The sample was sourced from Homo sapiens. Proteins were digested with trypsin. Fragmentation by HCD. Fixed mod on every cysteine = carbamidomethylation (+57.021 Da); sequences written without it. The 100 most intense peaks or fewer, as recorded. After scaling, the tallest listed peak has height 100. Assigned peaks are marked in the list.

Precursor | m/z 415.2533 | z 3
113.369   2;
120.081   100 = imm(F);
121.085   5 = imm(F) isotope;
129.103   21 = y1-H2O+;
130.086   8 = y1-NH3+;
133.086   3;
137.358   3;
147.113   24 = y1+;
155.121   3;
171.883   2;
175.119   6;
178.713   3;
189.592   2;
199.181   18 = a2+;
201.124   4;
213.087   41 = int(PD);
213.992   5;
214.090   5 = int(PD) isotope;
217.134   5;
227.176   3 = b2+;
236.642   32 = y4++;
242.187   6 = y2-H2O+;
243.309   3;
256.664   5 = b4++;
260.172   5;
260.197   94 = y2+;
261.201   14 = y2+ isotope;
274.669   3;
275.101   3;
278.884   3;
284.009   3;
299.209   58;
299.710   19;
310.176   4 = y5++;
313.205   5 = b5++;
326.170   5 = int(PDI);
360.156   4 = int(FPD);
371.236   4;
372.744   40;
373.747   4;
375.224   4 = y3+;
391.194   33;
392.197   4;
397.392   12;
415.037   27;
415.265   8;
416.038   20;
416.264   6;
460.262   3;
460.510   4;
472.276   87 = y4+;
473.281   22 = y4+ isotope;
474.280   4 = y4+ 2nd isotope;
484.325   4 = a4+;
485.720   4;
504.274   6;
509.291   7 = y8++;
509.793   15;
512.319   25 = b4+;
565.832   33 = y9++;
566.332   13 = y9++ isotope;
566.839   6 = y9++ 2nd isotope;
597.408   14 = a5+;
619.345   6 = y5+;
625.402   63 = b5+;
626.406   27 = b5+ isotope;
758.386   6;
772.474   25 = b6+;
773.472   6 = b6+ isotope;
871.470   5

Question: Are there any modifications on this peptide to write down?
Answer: Negative.

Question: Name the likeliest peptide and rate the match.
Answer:
#1 IIREIFPDIK	99%

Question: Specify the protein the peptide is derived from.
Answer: DNA-binding protein RFX5 (RFX5, P48382), residues 138 to 147.